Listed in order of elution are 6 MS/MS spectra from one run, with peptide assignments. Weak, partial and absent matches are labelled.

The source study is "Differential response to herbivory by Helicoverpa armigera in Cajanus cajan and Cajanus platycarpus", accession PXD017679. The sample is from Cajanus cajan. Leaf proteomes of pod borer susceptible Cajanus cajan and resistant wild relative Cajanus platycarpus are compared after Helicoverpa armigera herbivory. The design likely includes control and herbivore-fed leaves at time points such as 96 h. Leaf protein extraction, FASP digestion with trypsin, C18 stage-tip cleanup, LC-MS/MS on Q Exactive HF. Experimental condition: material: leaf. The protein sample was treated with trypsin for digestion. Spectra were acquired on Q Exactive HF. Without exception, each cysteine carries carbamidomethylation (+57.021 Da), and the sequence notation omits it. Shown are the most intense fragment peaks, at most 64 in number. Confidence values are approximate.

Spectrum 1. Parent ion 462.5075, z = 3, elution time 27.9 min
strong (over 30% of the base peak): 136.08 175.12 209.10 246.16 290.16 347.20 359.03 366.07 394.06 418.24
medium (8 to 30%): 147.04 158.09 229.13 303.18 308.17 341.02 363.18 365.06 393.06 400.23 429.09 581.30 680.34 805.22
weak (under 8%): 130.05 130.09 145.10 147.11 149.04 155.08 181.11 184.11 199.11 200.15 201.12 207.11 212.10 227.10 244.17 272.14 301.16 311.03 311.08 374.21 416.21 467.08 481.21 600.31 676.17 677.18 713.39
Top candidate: no reliable match

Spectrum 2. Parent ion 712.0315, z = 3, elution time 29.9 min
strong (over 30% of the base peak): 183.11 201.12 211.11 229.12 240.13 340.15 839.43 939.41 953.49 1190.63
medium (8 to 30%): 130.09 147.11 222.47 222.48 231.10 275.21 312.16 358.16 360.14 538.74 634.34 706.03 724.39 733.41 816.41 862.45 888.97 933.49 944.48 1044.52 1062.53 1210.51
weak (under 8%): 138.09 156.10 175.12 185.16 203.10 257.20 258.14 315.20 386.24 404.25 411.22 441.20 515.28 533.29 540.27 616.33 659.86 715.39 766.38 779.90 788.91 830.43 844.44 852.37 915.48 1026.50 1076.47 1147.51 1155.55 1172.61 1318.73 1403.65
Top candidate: unidentified

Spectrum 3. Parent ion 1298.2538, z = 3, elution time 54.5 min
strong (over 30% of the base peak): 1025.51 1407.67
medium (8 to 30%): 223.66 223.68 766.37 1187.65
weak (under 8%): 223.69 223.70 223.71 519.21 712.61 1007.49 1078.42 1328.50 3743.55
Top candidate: none found

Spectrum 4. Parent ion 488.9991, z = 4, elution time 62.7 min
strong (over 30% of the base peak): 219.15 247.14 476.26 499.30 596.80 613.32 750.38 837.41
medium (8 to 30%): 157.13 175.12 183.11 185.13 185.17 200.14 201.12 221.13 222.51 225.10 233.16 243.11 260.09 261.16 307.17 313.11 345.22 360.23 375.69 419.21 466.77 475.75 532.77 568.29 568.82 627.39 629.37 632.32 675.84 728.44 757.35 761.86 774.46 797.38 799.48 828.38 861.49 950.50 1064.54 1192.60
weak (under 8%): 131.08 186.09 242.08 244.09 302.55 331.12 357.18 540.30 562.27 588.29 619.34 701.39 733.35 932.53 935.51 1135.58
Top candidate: none found

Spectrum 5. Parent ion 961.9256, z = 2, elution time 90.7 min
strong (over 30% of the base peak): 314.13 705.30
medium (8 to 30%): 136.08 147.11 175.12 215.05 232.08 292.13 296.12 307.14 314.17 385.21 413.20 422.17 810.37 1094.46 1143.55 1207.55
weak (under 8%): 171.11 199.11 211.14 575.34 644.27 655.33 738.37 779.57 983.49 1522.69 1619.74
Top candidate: unknown

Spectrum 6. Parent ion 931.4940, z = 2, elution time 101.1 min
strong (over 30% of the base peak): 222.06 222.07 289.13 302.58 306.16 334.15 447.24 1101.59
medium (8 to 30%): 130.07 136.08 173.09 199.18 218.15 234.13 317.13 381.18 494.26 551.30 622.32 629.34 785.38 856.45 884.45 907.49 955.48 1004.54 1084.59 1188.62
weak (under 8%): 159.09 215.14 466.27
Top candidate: WFLLNSPPGEIQYVAK, probability 0.90
Cleavages seen: 7 of 15
Protein's organism: Cajanus cajan
Peak identities: y10 1101.59, b2 334.15, a2 306.16, b3 447.24, y11 1188.62, y9 1004.54, y10^2 551.30, immonium Y 136.08, y9-17^2 494.26, y8 907.49, int(PPGE) 381.18, int(PPGEIQ) 622.32, y2 218.15, immonium W 159.09